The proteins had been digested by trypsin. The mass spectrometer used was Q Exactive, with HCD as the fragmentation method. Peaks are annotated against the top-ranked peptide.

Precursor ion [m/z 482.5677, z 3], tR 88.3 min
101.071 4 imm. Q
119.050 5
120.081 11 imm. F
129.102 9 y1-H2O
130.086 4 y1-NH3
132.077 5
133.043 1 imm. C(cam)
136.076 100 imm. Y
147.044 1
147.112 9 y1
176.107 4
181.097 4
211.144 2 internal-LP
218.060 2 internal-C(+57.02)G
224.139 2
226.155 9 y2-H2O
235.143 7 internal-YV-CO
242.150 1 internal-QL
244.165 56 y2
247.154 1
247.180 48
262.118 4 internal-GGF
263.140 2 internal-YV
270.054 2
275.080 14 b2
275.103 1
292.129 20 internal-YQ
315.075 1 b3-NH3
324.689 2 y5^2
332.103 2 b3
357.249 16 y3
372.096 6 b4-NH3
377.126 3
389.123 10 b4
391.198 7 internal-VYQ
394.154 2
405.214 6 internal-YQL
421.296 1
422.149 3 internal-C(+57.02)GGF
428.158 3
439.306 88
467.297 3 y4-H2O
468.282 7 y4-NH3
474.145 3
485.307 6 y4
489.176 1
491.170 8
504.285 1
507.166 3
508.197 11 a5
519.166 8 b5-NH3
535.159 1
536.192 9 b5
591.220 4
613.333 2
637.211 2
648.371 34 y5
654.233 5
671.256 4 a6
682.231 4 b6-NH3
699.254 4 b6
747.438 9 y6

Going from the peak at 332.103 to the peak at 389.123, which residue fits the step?
The observed gap, 57.020, agrees with the residue mass of glycine (G), 57.021.

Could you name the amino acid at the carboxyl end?
K, lysine.

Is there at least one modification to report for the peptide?
Yes. On the peptide: carbamidomethylation on C2.

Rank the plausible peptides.
NC(+57.02)GGFYVYQLPK (secure)

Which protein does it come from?
Cadherin domain-containing protein (NEMVEDRAFT_v1g207195, A7S5P0), residues 141 to 152; number of other genes with the same peptide: 15.